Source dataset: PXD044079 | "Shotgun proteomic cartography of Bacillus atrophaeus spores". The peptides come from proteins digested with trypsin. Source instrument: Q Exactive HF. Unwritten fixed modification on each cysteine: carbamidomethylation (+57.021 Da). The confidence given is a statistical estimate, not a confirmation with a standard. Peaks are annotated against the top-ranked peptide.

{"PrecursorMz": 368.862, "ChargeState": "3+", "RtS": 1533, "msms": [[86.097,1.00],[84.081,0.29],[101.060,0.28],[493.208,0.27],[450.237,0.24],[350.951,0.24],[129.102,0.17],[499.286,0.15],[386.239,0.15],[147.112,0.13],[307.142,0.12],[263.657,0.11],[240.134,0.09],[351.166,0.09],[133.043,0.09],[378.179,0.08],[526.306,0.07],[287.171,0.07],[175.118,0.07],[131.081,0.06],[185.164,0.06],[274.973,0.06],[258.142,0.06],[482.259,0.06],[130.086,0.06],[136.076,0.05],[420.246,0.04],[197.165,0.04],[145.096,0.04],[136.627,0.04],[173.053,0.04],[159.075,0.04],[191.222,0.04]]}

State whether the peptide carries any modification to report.
The answer is no.

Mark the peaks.
147.11 y1 +K; 307.14 y2 +C; 378.18 y3 +A; 493.21 y4 +D; 499.29 b4; 129.10 y1-H2O; 130.09 y1-NH3; 240.13 b2-NH3; 482.26 b4-NH3; 84.08 imm. K-NH3; 86.10 imm. L/I; 133.04 imm. C(cam)

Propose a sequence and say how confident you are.
KQELIDACK
Conf.: firm, 99%